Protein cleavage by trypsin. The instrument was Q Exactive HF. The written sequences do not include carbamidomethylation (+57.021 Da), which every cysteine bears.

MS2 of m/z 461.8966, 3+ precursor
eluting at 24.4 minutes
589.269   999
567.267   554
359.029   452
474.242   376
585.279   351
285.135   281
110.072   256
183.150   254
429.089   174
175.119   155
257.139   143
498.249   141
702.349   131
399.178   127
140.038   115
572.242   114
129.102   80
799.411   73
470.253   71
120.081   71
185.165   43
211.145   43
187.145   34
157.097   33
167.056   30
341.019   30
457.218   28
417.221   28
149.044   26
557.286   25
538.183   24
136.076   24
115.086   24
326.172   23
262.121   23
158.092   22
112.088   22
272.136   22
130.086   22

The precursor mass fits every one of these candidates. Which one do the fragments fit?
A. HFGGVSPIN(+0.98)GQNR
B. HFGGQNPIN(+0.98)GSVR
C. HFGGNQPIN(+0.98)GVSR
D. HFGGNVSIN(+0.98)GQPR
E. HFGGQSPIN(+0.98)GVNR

Candidate A, HFGGVSPIN(+0.98)GQNR. The b and y ions that match come to 10 for A, 3 for B, 3 for C, 3 for D and 3 for E.

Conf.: very strong
Fragment ions: 175.119 [y1]; 417.221 [y3]; 474.242 [y4]; 589.269 [y5]; 702.349 [y6]; 799.411 [y7]; 285.135 [b2]; 399.178 [b4]; 498.249 [b5]; 585.279 [b6]; 158.092 [y1-NH3]; 272.136 [y2-NH3]; 457.218 [y4-NH3]; 572.242 [y5-NH3]; 567.267 [b6-H2O]; 257.139 [a2]; 470.253 [a5]; 557.286 [a6]; 129.102 [internal GV-CO]; 157.097 [internal GV]; 183.150 [internal PI-CO]; 211.145 [internal PI]; 262.121 [internal FGG]; 326.172 [internal PIN(+0.98)]; 110.072 [Imm-H]; 112.088 [Imm-R-NH3]; 120.081 [Imm-F]